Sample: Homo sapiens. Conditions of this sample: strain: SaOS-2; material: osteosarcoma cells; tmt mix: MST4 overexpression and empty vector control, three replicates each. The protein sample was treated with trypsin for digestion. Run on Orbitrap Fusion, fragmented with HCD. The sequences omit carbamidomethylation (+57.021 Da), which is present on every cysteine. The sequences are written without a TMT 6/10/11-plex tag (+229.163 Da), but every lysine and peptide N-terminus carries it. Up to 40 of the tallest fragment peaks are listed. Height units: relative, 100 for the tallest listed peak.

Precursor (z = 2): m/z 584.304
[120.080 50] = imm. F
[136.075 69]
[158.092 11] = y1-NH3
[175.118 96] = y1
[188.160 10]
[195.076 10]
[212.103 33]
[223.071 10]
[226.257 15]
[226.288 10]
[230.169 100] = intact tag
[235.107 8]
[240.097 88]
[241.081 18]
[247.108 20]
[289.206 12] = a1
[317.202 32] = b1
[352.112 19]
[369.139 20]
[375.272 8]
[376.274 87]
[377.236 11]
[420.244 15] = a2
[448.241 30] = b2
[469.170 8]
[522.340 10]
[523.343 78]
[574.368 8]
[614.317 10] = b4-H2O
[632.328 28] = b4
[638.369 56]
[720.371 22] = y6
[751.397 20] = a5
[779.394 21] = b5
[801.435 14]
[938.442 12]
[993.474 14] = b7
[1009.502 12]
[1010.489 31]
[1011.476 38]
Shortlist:
1) SMPSFVDR - high
PTMs: only the fixed ones; Theoretical neutral mass: 1166.5957 Da; Cleavages seen: 5 of 7; Protein's organism: Homo sapiens